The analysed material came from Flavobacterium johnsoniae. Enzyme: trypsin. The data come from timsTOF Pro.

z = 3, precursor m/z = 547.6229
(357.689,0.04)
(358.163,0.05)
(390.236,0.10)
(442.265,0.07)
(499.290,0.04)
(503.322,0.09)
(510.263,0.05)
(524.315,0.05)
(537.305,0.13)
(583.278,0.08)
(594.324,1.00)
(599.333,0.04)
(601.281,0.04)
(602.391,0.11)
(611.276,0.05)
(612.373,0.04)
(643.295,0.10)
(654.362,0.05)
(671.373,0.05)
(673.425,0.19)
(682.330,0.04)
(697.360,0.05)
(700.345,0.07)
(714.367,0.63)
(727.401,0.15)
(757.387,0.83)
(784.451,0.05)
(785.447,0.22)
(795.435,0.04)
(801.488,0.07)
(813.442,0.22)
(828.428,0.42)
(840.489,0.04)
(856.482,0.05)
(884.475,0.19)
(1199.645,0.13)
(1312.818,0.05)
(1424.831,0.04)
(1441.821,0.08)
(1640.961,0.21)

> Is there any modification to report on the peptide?
No, none.

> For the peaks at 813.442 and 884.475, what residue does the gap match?
Observed difference: 71.033. Matching residue: alanine (A). Residue mass: 71.037.

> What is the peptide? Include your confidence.
LKDLEDVAYGFSGVK
Probability: 0.99
Close rivals: -

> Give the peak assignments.
357.69 (b6++), 358.16 (int DLE), 390.24 (y4), 537.31 (y5), 594.32 (y6), 599.33 (b5), 700.35 (y13++), 714.37 (b6), 757.39 (y7), 785.45 (a7), 795.44 (b7-H2O), 813.44 (b7), 828.43 (y8), 856.48 (a8), 884.48 (b8)
Probably mixed in: AKELGIDLQAVLDKK (3+, m/z 547.66): 442.27 (b4), 499.29 (b5), 503.32 (y4), 602.39 (y5), 612.37 (b6), 673.43 (y6), 727.40 (b7), 801.49 (y7), 840.49 (b8)